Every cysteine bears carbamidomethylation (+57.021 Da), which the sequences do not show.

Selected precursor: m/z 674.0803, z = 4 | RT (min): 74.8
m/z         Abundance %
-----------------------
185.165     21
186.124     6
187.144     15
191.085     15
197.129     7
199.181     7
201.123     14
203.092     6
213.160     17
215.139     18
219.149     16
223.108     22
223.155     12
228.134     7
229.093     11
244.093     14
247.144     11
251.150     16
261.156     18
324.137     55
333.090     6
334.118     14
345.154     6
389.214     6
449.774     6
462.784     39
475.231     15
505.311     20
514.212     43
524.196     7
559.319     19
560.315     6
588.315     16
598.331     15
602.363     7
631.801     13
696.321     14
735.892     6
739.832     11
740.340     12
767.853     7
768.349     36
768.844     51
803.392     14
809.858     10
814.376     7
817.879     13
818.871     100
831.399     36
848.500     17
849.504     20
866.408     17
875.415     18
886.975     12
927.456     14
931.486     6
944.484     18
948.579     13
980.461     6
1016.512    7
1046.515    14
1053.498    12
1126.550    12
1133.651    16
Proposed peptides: {"VFNNIGADLLTGSESEN[+0.9840]KEDGLQNK": "near certain, 99%"}
PTMs: deamidation on N17; Calculated mass: 2692.2828 Da; Share of listed intensity explained: 54%; Bonds covered: 16 of 24; Measured neutral mass: 2692.292 Da; Order taken from the database: V1-F2, G6-D8, S15-E16, E19-D20, G21-L22, N24-K25
Assigned peaks:
mz,ion
187.144,int LT-CO
197.129,int LT-H2O
215.139,int LT
219.149,a_2
228.134,int NI
229.093,int NN
244.093,int GAD
247.144,b_2
261.156,y_2
389.214,y_3
475.231,b_4
559.319,y_5
588.315,b_5
631.801,y_11²⁺
696.321,y_12²⁺
739.832,y_13²⁺
768.349,y_14²⁺
768.844,y_14²⁺ 13C
803.392,y_7
809.858,y_15-H2O²⁺
814.376,b_8-NH3
818.871,y_15²⁺
831.399,b_8
866.408,y_16-H2O²⁺
875.415,y_16²⁺
927.456,b_9-NH3
931.486,y_8
944.484,b_9
980.461,y_18-H2O²⁺
1046.515,y_9
1053.498,y_20²⁺

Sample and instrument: The specimen is from Homo sapiens. Recorded for this sample: strain: A549; material: cells; treatment: TNF-alpha; extract: FLAG-TNF receptor complex pull-down, in-gel digestion; method: SILAC labelling; fraction: 3. The sample was digested using trypsin. The spectra were recorded with HCD fragmentation.